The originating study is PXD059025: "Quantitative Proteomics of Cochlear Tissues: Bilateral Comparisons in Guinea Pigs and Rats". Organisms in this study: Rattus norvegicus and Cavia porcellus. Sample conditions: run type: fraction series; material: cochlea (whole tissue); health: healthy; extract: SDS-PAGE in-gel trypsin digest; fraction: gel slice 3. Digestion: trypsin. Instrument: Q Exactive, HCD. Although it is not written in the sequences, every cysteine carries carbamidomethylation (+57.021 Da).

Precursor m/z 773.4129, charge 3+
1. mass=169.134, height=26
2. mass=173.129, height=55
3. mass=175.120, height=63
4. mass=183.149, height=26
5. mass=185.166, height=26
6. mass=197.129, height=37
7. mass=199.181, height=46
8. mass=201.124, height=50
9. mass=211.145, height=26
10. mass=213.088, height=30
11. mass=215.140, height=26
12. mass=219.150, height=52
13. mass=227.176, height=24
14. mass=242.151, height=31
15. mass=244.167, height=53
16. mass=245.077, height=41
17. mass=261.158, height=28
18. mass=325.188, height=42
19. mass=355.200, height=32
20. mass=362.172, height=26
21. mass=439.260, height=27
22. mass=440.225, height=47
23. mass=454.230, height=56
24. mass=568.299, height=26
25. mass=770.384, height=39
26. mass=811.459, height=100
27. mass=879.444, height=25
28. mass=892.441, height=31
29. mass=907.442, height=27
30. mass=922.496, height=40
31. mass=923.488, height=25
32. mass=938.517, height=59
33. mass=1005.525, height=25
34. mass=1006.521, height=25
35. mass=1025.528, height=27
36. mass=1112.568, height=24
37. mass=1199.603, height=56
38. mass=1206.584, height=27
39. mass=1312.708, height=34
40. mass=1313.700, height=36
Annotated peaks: y1 at 175.120 | y8 at 938.517 | y9 at 1025.528 | y10 at 1112.568 | y11 at 1199.603 | y12 at 1312.708 | b2 at 201.124 | b7 at 770.384 | b8 at 907.442 | b8++ at 454.230 | b9 at 1006.521 | a2 at 173.129 | internal-SPGL at 355.200 | y12 isotope at 1313.700
Match: SLLHGDFHVLSSSPGLFSYVR, very likely
Calculated mass: 2317.1855 Da; Cleavages seen: 9 of 20; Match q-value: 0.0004; Protein: Solute carrier family 3 member 2 (SLC3A2, H0VN31); Protein's organism: Cavia porcellus